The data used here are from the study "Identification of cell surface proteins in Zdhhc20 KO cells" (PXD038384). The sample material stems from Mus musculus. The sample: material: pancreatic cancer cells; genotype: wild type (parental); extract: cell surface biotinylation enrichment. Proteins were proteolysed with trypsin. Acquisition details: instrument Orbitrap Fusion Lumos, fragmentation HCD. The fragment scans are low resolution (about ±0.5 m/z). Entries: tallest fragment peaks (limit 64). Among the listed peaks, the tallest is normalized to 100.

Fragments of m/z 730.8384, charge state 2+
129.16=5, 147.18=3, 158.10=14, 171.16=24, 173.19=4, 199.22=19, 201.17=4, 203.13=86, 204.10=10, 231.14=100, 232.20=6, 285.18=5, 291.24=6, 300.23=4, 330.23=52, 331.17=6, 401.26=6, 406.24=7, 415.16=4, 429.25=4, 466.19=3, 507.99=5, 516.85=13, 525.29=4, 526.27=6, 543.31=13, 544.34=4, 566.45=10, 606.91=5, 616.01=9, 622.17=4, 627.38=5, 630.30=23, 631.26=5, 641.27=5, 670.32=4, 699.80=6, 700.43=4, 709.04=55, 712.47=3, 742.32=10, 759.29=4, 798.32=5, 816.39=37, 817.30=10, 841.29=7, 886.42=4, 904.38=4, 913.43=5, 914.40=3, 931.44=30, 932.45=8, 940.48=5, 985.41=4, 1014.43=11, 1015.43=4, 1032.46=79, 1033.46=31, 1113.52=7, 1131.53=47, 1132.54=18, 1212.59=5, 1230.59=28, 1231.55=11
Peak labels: 147.18 [y1 +K] | 291.24 [y3 +GS] | 406.24 [y4 +D] | 543.31 [y5 +H] | 630.30 [y6 +S] | 759.29 [y7 +E] | 816.39 [y8 +G] | 931.44 [y9 +D] | 466.19 [y9++] | 1032.46 [y10 +T] | 516.85 [y10++] | 1131.53 [y11 +V] | 566.45 [y11++] | 1230.59 [y12 +V] | 616.01 [y12++] | 231.14 [b2 +MV] | 330.23 [b3 +V] | 429.25 [b4 +V] | 129.16 [y1-H2O] | 525.29 [y5-H2O] | 526.27 [y5-NH3] | 742.32 [y7-NH3] | 798.32 [y8-H2O] | 913.43 [y9-H2O] | 1014.43 [y10-H2O] | 1113.52 [y11-H2O] | 1212.59 [y12-H2O] | 627.38 [b6-H2O] | 203.13 [a2] | 401.26 [a4] | 544.34 [y5 isotope] | 631.26 [y6 isotope] | 817.30 [y8 isotope] | 932.45 [y9 isotope] | 1033.46 [y10 isotope] | 1132.54 [y11 isotope] | 1231.55 [y12 isotope]
Matches: {"MVVVTDGESHDGSK": 0.99}
Molecular formula: C59H97N17O24S; Intensity explained: 76%; Cleavages seen: 11 of 13; Protein: Integrin alpha-2 (Itga2, Q62469); Protein positions: 275-288; Protein's organism: Mus musculus; Measured neutral mass: 1459.662 Da; Order not fixed by the main ion series: M1-V2, G12-S13